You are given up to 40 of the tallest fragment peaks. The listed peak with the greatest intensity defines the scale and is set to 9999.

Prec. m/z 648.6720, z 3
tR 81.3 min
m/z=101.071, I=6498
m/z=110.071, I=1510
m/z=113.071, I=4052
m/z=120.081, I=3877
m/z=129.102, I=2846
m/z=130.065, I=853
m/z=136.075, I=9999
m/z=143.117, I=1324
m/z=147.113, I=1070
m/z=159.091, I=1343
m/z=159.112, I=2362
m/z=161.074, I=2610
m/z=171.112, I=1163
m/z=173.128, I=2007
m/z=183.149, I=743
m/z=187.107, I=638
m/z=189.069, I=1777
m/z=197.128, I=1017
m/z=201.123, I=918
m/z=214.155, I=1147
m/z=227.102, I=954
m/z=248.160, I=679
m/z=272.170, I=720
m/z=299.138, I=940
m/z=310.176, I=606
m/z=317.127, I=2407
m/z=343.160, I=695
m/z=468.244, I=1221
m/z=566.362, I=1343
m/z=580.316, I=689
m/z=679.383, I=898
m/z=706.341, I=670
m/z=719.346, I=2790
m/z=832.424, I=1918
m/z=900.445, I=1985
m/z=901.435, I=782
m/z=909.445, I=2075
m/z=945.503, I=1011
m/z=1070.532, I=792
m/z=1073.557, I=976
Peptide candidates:
  GMQLGLDGVQLLGGHGYTK, probability 50%
  GMQIGLDGVQLLGGHGYTK, probability 50%
I/L variants: identical fragment masses.
What each peak is under the best match: Imm-Y at 136.075 | Imm-Q at 101.071 | y1-H2O at 129.102 | y7 at 719.346 | a2 at 161.074 | b3 at 317.127 | y8 at 832.424 | b2 at 189.069 | Imm-H at 110.071 | y4 at 468.244 | y1 at 147.113 | int(GLDG) at 343.160 | y2 at 248.160

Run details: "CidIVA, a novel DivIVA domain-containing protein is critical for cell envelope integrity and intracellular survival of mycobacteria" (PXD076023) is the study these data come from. The study examines the function of DivIVA-domain proteins of Mycobacterium smegmatis, here the interaction partners of Msm5083 in lipid biogenesis. Anti-FLAG immunoprecipitates from a strain expressing 3XFLAG-tagged Msm5083 and from a control strain carrying the empty 3XFLAG vector, both grown 12 h, were compared in four biological replicates each. Protease: trypsin. MS instrument: orbitrap | fragmentation: HCD.